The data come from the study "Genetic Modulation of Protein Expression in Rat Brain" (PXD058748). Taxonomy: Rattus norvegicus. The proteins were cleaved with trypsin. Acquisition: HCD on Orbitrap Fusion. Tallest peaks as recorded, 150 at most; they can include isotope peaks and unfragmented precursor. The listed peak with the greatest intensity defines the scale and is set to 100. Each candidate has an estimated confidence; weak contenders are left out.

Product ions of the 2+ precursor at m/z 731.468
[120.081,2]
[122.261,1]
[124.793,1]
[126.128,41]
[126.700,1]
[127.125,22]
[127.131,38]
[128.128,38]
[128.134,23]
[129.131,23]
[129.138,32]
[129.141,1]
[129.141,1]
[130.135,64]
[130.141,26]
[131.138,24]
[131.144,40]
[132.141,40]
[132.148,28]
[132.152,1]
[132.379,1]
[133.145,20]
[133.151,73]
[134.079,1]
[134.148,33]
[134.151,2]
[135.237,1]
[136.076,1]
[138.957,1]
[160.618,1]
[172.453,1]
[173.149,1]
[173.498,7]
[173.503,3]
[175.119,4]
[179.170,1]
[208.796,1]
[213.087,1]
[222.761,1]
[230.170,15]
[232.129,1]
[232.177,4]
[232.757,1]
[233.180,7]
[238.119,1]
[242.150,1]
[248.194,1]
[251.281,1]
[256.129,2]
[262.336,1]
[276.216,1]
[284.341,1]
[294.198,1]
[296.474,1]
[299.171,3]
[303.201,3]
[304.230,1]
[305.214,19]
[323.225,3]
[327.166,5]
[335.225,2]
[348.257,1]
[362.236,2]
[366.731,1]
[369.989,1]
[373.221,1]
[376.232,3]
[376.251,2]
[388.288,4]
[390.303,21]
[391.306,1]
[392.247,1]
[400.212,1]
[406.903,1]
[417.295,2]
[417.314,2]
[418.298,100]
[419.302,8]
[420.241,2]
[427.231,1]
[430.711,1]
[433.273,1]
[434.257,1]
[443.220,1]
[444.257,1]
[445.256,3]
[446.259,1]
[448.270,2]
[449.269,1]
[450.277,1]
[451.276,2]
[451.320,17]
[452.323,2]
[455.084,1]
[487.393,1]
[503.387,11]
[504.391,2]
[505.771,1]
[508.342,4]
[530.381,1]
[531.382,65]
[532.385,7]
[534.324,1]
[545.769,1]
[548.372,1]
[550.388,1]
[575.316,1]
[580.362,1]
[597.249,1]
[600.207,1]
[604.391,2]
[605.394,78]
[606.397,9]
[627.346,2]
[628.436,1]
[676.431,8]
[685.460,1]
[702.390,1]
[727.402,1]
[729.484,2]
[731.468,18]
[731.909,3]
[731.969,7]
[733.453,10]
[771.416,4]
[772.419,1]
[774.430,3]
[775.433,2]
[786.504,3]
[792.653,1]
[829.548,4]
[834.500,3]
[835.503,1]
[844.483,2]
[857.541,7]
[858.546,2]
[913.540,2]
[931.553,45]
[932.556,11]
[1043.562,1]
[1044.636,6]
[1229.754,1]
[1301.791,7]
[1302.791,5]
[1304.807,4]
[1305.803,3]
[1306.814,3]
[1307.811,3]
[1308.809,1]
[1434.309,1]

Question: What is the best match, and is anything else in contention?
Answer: (tmtpro)-LIPTGAPGK(tmtpro)
Chance of being right: 0.99

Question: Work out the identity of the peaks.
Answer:
tag reporter: 126.128
tag reporter: 127.125
tag reporter: 127.131
tag reporter: 128.128
tag reporter: 128.134
tag reporter: 129.131
tag reporter: 129.138
tag reporter: 129.141
tag reporter: 129.141
tag reporter: 130.135
tag reporter: 130.141
tag reporter: 131.138
tag reporter: 131.144
tag reporter: 132.141
tag reporter: 132.148
tag reporter: 132.152
tag reporter: 133.145
tag reporter: 133.151
tag reporter: 134.148
tag reporter: 134.151
internal PTG-H2O: 238.119
internal PTG: 256.129
intact tag: 305.214
internal PTGA: 327.166
a1: 390.303
a1 13C: 391.306
b1: 418.298
b1 13C: 419.302
y1: 451.320
y1 13C: 452.323
a2: 503.387
a2 13C: 504.391
y2: 508.342
b2: 531.382
b2 13C: 532.385
y3: 605.394
y3 13C: 606.397
b3: 628.436
y4: 676.431
b4: 729.484
prec²⁺: 731.468
prec²⁺ 13C: 731.969
y5: 733.453
b5: 786.504
a6: 829.548
y6: 834.500
y6 13C: 835.503
b6: 857.541
b6 13C: 858.546
y7-H2O: 913.540
y7: 931.553
y7 13C: 932.556
y8: 1044.636

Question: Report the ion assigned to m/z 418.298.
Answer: The peak at m/z 418.298 is b1: the first residue (L), charge 1+.

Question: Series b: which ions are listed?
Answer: b1, b2, b3, b4, b5 and b6.